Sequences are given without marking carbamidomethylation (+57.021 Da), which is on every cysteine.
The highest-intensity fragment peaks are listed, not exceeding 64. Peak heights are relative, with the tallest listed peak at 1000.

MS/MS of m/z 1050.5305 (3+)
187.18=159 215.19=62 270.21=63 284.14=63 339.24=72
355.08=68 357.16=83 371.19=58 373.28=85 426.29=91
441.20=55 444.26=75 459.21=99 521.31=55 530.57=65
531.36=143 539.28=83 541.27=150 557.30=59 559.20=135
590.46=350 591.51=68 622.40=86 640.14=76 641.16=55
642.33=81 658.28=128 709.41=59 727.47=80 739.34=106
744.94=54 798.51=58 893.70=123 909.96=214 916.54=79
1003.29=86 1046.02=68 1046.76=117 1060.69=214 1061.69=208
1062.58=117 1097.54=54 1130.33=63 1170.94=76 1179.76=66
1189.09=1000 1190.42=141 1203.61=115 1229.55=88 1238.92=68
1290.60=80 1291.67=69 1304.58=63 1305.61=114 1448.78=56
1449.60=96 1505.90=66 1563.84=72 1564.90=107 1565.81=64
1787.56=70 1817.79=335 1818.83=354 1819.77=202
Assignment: KPTPIQLN[+0.9840]PAPDGSAVNGTSSAETNLEALQK - uncertain; or KPTPIQ[+0.9840]LNPAPDGSAVNGTSSAETNLEALQK - outside chance
Measured neutral mass: 3148.570 Da
Explained peaks for the leading candidate: 531.36 is b10++; 559.20 is y10++; 893.70 is b8+; 1203.61 is y11+; 459.21 is y4+; 1290.60 is y12+; 916.54 is y8+; 1291.67 is y12+ 13C; 709.41 is b14++; 371.19 is y3-NH3+; 798.51 is y7-NH3+; 1448.78 is y14+; 441.20 is y4-H2O+; 744.94 is b15++

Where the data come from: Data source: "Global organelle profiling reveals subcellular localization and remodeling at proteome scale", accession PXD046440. The study covers Homo sapiens and Human coronavirus OC43. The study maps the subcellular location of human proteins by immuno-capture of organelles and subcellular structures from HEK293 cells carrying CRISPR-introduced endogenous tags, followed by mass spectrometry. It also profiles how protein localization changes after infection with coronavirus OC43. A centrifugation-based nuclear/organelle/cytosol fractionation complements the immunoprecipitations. Recorded for this sample: strain: HEK293; material: cells. Peptides were produced with trypsin as the protease. Which instrument and fragmentation? Orbitrap Fusion Lumos and HCD. The fragment scans are low resolution (about ±0.5 m/z).